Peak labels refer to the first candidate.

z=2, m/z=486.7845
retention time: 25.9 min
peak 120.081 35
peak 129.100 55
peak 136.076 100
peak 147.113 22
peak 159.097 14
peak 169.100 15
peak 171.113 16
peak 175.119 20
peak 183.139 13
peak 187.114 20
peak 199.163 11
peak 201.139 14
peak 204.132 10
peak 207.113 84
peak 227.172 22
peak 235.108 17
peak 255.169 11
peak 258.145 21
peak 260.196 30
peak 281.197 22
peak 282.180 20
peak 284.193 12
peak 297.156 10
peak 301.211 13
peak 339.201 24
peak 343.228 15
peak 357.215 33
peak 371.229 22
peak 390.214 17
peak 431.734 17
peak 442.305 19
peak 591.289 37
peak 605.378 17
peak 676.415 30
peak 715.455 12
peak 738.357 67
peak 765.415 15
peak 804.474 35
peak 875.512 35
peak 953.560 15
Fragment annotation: 120.081: immonium F | 804.474: y7 | 875.512: y8 | 676.415: y6 | 175.119: y1 | 605.378: y5 | 169.100: b2 | 297.156: b3
Shortlist:
1. PAQAFVALR	99%
Modified residues: none
Monoisotopic mass: 971.5553 Da
Error: -0.8 ppm
Bonds covered: 5 of 8
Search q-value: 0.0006
Order taken from the database: F5-L8

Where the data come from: Protease for the digest: trypsin.